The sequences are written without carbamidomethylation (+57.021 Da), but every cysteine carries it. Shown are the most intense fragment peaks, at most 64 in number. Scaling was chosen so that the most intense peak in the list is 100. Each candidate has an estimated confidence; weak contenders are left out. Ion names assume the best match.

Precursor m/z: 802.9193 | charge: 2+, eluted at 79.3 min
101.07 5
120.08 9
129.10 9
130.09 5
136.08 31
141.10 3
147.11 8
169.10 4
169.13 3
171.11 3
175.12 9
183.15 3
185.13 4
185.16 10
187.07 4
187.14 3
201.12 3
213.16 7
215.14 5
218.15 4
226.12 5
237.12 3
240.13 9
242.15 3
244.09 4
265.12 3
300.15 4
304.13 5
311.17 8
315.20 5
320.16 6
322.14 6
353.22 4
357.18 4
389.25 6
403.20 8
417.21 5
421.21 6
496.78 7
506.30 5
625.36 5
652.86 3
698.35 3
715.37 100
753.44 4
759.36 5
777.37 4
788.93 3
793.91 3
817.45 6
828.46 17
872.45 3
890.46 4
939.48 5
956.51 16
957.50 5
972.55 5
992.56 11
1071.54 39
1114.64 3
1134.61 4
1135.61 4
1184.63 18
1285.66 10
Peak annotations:
175.12  y1
389.25  y3
715.37  y6
828.46  y7
956.51  y8
1071.54  y9
1184.63  y10
1285.66  y11
320.16  b3
421.21  b4
777.37  b7
890.46  b8
698.35  y6-NH3
939.48  y8-NH3
403.20  b4-H2O
759.36  b7-H2O
872.45  b8-H2O
129.10  a2
793.91  parent-H2O^2
187.14  TL-CO internal
215.14  TL internal
237.12  YT-CO internal
242.15  QI internal
244.09  DQ internal
265.12  YT internal
304.13  GYT-H2O internal
322.14  GYT internal
357.18  LDQ internal
101.07  Imm-Q
136.08  Imm-Y
First choice: VGYTLDQIPNDITR
Estimated confidence: 99%
Alternatives: none in contention
Modifications: none; Molecular formula: C70H113N19O24; Termini: one end was not made by the enzyme

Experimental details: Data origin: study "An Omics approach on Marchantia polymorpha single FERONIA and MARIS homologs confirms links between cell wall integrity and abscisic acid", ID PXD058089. Sample organism: Marchantia polymorpha. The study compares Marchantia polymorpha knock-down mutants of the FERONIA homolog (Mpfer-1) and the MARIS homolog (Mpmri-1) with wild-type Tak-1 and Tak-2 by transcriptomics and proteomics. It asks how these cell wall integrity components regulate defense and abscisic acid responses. Conditions of this sample: run type: fraction series; material: thallus with rhizoids; pooled conditions: Tak-1, Tak-2, Mpfer-1, Mpmri-1; extract: strong cation exchange fractionation; fraction: SCX fraction 5. Digestion of the proteins employed trypsin. Instrument: Q Exactive Plus, HCD.